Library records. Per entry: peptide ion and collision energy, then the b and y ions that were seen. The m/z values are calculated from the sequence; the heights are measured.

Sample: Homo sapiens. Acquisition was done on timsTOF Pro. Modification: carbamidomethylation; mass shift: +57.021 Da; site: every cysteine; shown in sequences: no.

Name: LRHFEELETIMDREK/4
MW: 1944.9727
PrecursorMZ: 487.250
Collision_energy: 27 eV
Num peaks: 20
270.192 46 b2
276.155 22 y2
339.666 14 y5^2
342.185 18 b5^2
396.208 19 y6^2
406.706 34 b6^2
407.251 20 b3
432.257 13 y3
463.248 25 b7^2
527.769 29 b8^2
547.283 21 y4
554.320 14 b4
578.293 22 b9^2
678.324 100 y5
683.362 15 b5
791.408 28 y6
812.405 13 b6
892.456 10 y7
925.489 11 b7
1054.532 33 b8

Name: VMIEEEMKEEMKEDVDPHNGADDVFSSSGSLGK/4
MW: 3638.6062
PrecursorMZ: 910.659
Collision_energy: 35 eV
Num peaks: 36
231.116 28 b2
344.200 18 b3
404.250 11 y4
435.222 28 y9^2
461.272 18 y5
473.243 14 b4
548.304 18 y6
602.285 18 b5
635.302 12 y13^2
635.336 10 y7
690.298 29 b11^2
720.834 10 y15^2
722.368 23 y8
731.328 13 b6
754.346 22 b12^2
789.363 22 y16^2
837.890 100 y17^2
862.369 18 b7
869.436 15 y9
876.380 25 b14^2
895.403 14 y18^2
925.915 16 b15^2
968.505 16 y10
983.428 59 b16^2
1002.451 16 y20^2
1031.954 13 b17^2
1066.972 22 y21^2
1083.532 18 y11
1100.484 17 b18^2
1119.506 10 b9
1196.540 9 y23^2
1198.559 3 y12
1248.549 11 b10
1326.617 5 y14
1379.589 14 b11
1386.096 7 b24^2

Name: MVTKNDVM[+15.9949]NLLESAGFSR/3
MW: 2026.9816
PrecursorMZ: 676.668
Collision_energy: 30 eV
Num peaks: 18
231.116 30 b2
332.164 73 b3
466.241 61 y4
525.241 88 b9^2
537.278 61 y5
547.285 59 y10^2
581.783 60 b10^2
624.310 55 y6
638.325 51 b11^2
689.329 30 b6
702.847 41 b12^2
753.353 94 y7
788.397 50 b7
866.437 100 y8
899.444 32 y16^2
935.432 26 b8
948.978 33 y17^2
1049.475 30 b9

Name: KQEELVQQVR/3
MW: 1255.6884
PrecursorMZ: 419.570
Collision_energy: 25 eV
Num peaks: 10
274.187 21 y2
386.203 26 b3
402.246 39 y3
436.253 14 y7^2
515.246 40 b4
530.305 100 y4
628.330 55 b5
629.373 24 y5
727.398 12 b6
983.516 28 b8

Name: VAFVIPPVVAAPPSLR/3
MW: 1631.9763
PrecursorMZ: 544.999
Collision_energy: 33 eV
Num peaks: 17
318.181 33 b3
375.235 22 y3
417.250 35 b4
472.288 21 y4
503.806 49 y10^2
530.334 32 b5
552.332 100 y11^2
569.341 69 y5
627.386 32 b6
640.378 33 y6
711.415 53 y7
724.439 27 b7
810.483 42 y8
823.508 20 b8
909.552 18 y9
1006.604 23 y10
1103.657 14 y11

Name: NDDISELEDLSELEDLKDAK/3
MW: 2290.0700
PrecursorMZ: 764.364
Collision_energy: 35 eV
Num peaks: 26
230.077 36 b2
333.177 28 y3
345.104 50 b3
458.188 34 b4
461.272 24 y4
545.220 28 b5
574.356 44 y5
630.838 36 y11^2
674.263 9 b6
688.351 36 y12^2
689.383 29 y6
752.872 53 y13^2
787.347 10 b7
809.415 100 y14^2
818.425 29 y7
873.936 27 y15^2
916.389 33 b8
917.452 45 y16^2
931.509 23 y8
973.994 23 y17^2
1031.416 4 b9
1031.507 4 y18^2
1060.552 15 y9
1089.021 36 y19^2
1147.584 23 y10
1375.695 17 y12

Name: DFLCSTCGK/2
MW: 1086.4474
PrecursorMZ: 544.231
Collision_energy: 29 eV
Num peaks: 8
263.103 64 b2
364.165 73 y3
376.187 42 b3
465.213 47 y4
536.217 75 b4
552.245 52 y5
712.275 100 y6
825.359 52 y7

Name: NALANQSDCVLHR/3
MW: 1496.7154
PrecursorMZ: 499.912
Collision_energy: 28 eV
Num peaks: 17
299.171 15 b3
312.178 43 y2
342.684 64 y5^2
370.208 46 b4
425.262 97 y3
443.714 55 y7^2
507.743 54 y8^2
524.330 99 y4
564.764 48 y9^2
600.283 13 y10^2
656.825 37 y11^2
684.361 52 y5
799.388 100 y6
814.369 23 b8
886.420 44 y7
1014.479 31 y8
1128.521 24 y9

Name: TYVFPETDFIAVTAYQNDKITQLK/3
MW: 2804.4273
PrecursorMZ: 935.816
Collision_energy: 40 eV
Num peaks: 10
260.197 45 y2
265.118 70 b2
364.187 64 b3
489.303 27 y4
511.255 80 b4
608.308 59 b5
661.359 32 y11^2
1087.611 28 y9
1148.097 100 y20^2
1221.631 63 y21^2

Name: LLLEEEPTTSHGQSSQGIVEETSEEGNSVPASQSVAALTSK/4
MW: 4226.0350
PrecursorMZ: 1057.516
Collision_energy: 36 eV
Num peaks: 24
335.193 68 y3
340.259 29 b3
448.277 83 y4
519.314 17 y5
580.320 100 y12^2
590.351 48 y6
598.345 57 b5
629.854 69 y13^2
689.419 29 y7
727.387 55 b6
761.873 81 b14^2
776.451 40 y8
869.418 44 b16^2
904.510 40 y9
925.488 66 b8
954.471 46 b18^2
991.542 63 y10
1004.005 48 b19^2
1026.535 41 b9
1159.632 70 y12
1183.572 53 b22^2
1227.088 69 b23^2
1485.178 63 b28^2
1534.713 59 b29^2

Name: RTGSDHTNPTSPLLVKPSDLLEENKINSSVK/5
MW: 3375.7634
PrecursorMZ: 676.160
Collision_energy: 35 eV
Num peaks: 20
402.210 24 b4
435.197 26 b8^2
483.723 30 b9^2
509.780 46 y9^2
517.237 35 b5
534.247 35 b10^2
534.288 32 y5
577.763 100 b11^2
647.372 46 y6
654.295 32 b6
682.831 51 b13^2
739.373 40 b14^2
755.343 28 b7
775.467 29 y7
788.908 41 b15^2
836.941 37 y15^2
869.386 25 b8
1018.553 39 y9
1067.486 15 b10
1154.518 33 b11

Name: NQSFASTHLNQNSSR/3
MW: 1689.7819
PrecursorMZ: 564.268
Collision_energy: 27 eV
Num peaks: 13
243.109 26 b2
349.183 24 y3
478.239 45 y8^2
528.763 20 y9^2
572.279 91 y10^2
591.284 25 y5
607.797 29 y11^2
681.331 100 y12^2
705.327 15 y6
724.847 75 y13^2
818.411 7 y7
955.470 14 y8
1143.550 31 y10